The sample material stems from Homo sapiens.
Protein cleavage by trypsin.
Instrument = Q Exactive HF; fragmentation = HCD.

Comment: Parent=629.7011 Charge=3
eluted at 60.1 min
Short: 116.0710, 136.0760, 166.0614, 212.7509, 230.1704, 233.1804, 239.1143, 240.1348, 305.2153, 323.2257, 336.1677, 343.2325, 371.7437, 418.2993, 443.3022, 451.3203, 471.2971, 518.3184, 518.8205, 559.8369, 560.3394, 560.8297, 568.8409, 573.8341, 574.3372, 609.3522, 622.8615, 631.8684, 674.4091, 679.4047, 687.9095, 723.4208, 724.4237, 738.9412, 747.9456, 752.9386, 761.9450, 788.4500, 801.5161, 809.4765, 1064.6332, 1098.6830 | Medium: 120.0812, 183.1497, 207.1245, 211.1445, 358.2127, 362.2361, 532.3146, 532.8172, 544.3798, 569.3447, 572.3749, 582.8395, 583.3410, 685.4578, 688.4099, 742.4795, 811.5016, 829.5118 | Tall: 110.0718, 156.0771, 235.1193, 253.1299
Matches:
1) [TMTpro]-GPILGSPHTPLFLPH, 99%
From protein: Histone deacetylase 7 (HDAC7, Q8WUI4)
Protein positions: 278-292
Cleavage: one end was not made by the enzyme
Order not fixed by the main ion series: P2-I3, P7-H8, P10-L11, F12-L13
Matched peaks:
imm H	110.07
imm F	120.08
y1	156.08
internal PI-CO	183.15
internal PI	211.14
y2-H2O	235.12
internal HT	239.11
y2	253.13
intact tag	305.22
internal PHT	336.17
internal PLF	358.21
b1	362.24
internal PLFL	471.30
b8++	532.31
b8++ M+1	532.82
a3	544.38
b3	572.37
b9-H2O++	573.83
b9-H2O++ M+1	574.34
b9++	582.84
b9++ M+1	583.34
b4	685.46
b11++	687.91
y6	723.42
b5	742.48
a6	801.52
b6-H2O	811.50
b6	829.51